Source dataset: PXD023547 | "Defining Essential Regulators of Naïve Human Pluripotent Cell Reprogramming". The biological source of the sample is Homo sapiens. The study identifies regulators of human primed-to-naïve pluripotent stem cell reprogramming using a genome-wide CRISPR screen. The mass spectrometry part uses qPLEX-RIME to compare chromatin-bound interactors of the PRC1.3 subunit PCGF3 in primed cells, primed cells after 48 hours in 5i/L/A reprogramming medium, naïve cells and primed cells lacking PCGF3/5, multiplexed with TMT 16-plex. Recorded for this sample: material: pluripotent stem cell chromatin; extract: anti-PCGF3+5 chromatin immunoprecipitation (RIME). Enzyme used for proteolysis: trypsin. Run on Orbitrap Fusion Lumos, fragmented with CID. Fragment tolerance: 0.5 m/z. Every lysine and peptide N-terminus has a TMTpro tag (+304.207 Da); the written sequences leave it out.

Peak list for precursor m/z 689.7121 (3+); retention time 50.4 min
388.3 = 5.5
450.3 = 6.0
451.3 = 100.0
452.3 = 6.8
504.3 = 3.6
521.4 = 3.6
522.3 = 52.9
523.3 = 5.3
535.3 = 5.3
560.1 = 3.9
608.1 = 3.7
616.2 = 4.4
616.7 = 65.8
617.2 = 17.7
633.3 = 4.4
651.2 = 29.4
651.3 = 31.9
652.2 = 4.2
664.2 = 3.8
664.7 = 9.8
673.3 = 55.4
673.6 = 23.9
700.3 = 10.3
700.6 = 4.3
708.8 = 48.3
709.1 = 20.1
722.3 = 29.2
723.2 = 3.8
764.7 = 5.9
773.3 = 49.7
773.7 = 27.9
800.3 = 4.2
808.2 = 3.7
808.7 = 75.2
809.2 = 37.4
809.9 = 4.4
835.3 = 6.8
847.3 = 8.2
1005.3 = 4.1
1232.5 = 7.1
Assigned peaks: 451.3 -> y1, 452.3 -> y1 iso1, 504.3 -> y2-H2O, 522.3 -> y2, 523.3 -> y2 iso1, 535.3 -> b2, 560.1 -> b8++, 616.7 -> b9++, 633.3 -> y3-H2O, 651.3 -> y3, 652.2 -> y3 iso1, 664.2 -> b10-H2O++, 673.3 -> b10++, 700.3 -> b11-H2O++ or b11-NH3++, 708.8 -> b11++, 722.3 -> y4, 723.2 -> y4 iso1, 773.3 -> b12++, 808.7 -> b13++, 835.3 -> y5, 847.3 -> b5, 1005.3 -> b7, 1232.5 -> b9
First choice: DDPSQSANLLAEAK
Confidence: near certain
Other candidates: -
Intensity explained: 73%; From protein: Immunoglobulin G-binding protein A (spa, P38507); Measured neutral mass: 2066.114 Da; Residues the ladder does not order: D1-D2, P3-Q5, S6-A7